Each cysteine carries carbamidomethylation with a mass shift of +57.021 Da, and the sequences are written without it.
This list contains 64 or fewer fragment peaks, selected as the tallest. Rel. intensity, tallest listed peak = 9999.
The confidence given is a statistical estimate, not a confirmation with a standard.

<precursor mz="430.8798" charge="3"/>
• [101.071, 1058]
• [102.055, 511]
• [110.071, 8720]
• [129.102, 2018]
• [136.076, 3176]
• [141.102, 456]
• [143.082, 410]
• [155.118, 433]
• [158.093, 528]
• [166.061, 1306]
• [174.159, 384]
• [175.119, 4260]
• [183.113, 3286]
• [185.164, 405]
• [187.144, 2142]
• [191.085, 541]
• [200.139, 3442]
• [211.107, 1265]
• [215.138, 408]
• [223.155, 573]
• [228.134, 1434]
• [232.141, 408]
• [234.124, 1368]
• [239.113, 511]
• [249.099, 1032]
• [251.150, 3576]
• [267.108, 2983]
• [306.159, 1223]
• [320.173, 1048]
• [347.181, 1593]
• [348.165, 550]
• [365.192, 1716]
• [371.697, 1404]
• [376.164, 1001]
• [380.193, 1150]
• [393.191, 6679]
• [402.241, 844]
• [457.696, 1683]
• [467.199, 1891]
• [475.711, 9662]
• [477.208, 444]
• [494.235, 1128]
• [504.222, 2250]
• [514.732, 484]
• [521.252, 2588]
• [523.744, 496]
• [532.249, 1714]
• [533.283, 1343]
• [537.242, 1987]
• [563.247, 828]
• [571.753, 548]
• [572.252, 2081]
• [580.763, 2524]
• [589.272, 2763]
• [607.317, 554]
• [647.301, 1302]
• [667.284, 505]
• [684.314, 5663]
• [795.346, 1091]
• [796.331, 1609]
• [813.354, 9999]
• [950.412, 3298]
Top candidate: LNLHEYQSMR, 99%
Modifications: none
Molecular formula: C55H87N17O17S
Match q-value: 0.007
Protein's organism: Toxoplasma gondii
Measured neutral mass: 1289.618 Da
Fragment matches: 813.354 (y6), 475.711 (y7++), 110.071 (imm(H)), 393.191 (y3), 684.314 (y5), 175.119 (y1), 251.150 (LH internal), 200.139 (a2), 950.412 (y7), 136.076 (imm(Y)), 267.108 (HE internal), 589.272 (y9++), 521.252 (y4), 580.763 (y9-NH3++), 504.222 (y4-NH3), 467.199 (y7-NH3++), 365.192 (NLH internal), 532.249 (y8++), 796.331 (y6-NH3), 228.134 (b2), 211.107 (b2-NH3), 306.159 (y2), 380.193 (LHE internal), 494.235 (NLHE internal), 795.346 (y6-H2O), 101.071 (imm(Q)), 249.099 (HE-H2O internal), 376.164 (y3-NH3), 223.155 (LH-CO internal), 607.317 (b5), 158.093 (y1-NH3), 239.113 (HE-CO internal), 102.055 (imm(E)), 667.284 (y5-NH3), 523.744 (y8-NH3++)

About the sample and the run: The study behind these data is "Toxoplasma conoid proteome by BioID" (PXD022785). The biological source of the sample is Toxoplasma gondii RH. Sample conditions: strain: RH Δku80 TATi; material: tachyzoites; treatment: biotin; dose: 150 µM; time: 24 h; medium: ED1 medium in human foreskin fibroblasts; extract: streptavidin pulldown. Proteolytic enzyme: trypsin. Note that the instrument was Q Exactive.